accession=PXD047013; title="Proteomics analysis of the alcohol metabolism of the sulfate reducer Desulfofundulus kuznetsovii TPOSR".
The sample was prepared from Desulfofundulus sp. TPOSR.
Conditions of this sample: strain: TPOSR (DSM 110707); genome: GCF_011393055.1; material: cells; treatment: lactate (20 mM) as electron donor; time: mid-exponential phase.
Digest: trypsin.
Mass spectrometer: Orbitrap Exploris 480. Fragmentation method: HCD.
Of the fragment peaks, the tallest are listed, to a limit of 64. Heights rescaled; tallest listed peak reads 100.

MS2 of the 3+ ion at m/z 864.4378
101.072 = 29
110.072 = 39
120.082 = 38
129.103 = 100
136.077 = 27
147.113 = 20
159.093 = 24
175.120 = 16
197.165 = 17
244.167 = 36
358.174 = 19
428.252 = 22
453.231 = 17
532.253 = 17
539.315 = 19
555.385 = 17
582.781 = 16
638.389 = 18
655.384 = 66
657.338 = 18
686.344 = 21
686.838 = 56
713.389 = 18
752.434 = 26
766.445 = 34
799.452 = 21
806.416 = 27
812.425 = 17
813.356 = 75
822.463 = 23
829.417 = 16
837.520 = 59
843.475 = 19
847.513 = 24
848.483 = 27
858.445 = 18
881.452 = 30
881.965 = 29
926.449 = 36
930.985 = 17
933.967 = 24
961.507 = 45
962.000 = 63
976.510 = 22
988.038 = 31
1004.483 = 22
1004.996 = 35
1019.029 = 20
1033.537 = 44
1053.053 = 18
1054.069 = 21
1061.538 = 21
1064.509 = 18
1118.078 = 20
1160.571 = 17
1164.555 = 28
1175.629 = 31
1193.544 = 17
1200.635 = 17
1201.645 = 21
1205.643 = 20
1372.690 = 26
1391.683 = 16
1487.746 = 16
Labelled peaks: none
Best candidate: unknown